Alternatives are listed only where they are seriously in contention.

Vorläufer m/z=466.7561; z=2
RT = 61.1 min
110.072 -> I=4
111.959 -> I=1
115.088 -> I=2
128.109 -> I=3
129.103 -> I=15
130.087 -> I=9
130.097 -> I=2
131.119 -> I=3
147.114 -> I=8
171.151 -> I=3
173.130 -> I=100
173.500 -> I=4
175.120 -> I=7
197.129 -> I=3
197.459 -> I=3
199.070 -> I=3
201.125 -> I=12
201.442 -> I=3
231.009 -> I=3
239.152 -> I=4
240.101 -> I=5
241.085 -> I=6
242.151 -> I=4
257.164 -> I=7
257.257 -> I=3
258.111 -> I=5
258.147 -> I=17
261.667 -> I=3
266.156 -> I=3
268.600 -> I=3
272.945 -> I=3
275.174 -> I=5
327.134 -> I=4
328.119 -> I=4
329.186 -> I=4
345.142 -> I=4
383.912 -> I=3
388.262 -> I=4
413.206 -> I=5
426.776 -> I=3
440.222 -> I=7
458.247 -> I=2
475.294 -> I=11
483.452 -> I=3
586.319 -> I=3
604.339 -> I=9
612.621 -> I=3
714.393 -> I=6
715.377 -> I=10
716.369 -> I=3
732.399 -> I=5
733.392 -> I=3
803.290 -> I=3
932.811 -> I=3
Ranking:
  SLQESLQK | 99%
Modified residues: none; Monoisotopic mass: 931.4975 Da; Matched intensity: 68%; Bond coverage: 6 of 7; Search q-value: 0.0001; Protein match: Rho-associated protein kinase 1 (ROCK1, Q13464); Measured neutral mass: 931.498 Da; Order not fixed by the main ion series: S1-L2
Identified fragments: 129.103: y1-H2O | 130.087: y1-NH3 | 147.114: y1 | 173.130: a2 | 201.125: b2 | 240.101: int QE-H2O | 257.164: y2-H2O | 258.111: int QE | 258.147: y2-NH3 | 275.174: y2 | 329.186: b3 | 388.262: y3 | 440.222: b4-H2O | 458.247: precursor-NH3^2 | 475.294: y4 | 604.339: y5 | 714.393: y6-H2O | 715.377: y6-NH3 | 732.399: y6

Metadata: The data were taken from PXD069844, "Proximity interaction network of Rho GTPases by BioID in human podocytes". Biological source: Homo sapiens. Doxycycline-induced BirA-Rho GTPase, 50 uM biotin 16 h, RIPA lysis, streptavidin pulldown, gel stacking band, trypsin digestion, nanoLC 3 h gradient, Orbitrap Fusion HCD, Mascot search. Conditions of this sample: material: immortalized podocytes, streptavidin pulldown; treatment: BioID bait Cdc42; genotype: nucleotide-free mutant. Peptides were produced with trypsin as the protease. Analysis was carried out on Orbitrap Fusion.